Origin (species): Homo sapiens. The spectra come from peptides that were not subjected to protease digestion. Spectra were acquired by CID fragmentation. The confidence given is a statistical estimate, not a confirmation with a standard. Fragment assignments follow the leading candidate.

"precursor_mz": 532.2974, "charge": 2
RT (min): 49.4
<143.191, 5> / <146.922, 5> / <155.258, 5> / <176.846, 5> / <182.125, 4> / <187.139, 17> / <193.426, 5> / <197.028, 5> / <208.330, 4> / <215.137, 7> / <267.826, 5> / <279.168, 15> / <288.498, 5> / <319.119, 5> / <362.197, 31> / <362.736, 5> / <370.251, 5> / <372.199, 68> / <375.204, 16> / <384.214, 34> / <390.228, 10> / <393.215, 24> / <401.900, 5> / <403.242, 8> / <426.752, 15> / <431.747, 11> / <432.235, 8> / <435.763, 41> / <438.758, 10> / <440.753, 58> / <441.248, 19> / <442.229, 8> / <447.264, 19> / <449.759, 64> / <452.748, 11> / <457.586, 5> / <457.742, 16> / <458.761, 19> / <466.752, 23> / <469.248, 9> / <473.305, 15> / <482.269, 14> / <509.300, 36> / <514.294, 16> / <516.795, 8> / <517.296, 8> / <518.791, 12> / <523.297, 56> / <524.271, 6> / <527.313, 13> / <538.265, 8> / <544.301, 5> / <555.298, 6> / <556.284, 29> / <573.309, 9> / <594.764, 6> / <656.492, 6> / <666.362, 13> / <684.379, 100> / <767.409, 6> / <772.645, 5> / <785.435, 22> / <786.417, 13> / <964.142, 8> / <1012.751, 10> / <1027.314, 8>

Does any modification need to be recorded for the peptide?
None to report.

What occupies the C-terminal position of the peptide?
F = phenylalanine.

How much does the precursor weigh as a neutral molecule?
It is 1062.580 Da, since (m/z − 1.00728) × 2 gives that value.

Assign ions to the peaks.
215.137 internal TL, 279.168 y2, 372.199 b3, 384.214 b7-H2O^2+, 393.215 b7^2+, 440.753 b8-H2O^2+, 441.248 b8-NH3^2+, 449.759 b8^2+, 469.248 b4, 523.297 prec-H2O^2+, 538.265 b5-H2O, 556.284 b5, 666.362 b6-H2O, 684.379 b6, 767.409 b7-H2O, 785.435 b7

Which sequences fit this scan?
RSQPSKTLF
Probability correct: 99%